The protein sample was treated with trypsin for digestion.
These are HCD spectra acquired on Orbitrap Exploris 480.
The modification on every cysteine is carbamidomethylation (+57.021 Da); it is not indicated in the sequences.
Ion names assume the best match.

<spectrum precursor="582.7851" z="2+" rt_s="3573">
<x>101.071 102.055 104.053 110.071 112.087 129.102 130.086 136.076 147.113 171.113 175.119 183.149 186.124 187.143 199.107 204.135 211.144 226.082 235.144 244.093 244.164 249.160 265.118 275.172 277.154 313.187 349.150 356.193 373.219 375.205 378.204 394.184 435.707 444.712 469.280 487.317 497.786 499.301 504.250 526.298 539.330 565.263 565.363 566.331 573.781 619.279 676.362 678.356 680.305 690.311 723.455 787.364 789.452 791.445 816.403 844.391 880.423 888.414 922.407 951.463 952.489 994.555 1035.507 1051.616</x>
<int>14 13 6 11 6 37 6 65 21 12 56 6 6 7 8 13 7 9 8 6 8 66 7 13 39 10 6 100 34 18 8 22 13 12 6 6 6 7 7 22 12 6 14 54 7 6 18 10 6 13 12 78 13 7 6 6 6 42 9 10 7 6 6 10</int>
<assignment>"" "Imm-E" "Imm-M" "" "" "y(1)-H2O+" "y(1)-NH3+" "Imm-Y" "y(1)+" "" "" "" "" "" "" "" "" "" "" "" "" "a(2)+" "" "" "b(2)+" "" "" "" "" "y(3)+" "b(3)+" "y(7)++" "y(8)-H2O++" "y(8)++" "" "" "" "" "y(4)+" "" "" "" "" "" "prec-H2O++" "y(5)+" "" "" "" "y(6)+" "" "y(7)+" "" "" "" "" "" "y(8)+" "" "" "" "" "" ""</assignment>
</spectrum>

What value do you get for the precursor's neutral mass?
It is 1163.556 Da, since (m/z − 1.00728) × 2 gives that value.

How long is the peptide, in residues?
The peptide is 10 residues long.

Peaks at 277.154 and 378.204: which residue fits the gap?
For a gap of 101.050, the match is threonine (T), with residue mass 101.048.

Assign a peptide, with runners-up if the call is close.
LYTPADEPMK 99%
Probably mixed in: IGGDVHVLVAGK, charge 2, m/z 582.84; its peaks: 171.113 b(2)+; 204.135 y(2)+; 275.172 y(3)+; 678.356 b(7)+; 723.455 y(7)+; 791.445 b(8)+